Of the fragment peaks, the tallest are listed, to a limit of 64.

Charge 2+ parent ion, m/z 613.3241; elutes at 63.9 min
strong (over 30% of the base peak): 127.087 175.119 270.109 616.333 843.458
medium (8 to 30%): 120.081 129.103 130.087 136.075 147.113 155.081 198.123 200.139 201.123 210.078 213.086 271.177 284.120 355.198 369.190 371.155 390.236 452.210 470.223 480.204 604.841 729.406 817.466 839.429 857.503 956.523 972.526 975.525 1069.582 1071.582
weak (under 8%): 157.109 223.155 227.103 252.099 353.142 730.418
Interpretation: GPDINLPEGSVK (very high, 99%)
Precursor error: -1.1 ppm
Share of listed intensity explained: 59%
Bond coverage: 7 of 11
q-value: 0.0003
Protein: AHNAK nucleoprotein (Ahnak, A0ABK0LFP9)
Position in protein: 714-725
Neutral mass: 1224.634 Da
Order not fixed by the main ion series: G1-P2, P7-E8, G9-V11
Peaks accounted for:
616.333  y6
270.109  b3
843.458  y8
127.087  a2
155.081  b2
729.406  y7
213.086  int. PD
147.113  y1
390.236  y4
129.103  y1-H2O
1071.582  y10
480.204  b5-NH3
371.155  int. PEGS
470.223  int. PEGSV
130.087  y1-NH3
252.099  b3-H2O
227.103  int. PE

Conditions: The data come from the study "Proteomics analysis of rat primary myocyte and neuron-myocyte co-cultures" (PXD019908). The analysed material came from Rattus norvegicus. Conditions of this sample: material: neonatal cardiomyocyte and sympathetic neuron co-culture cells; treatment: co-culture with sympathetic stellate neurons. The peptides come from proteins digested with trypsin. The peptides were measured on Q Exactive.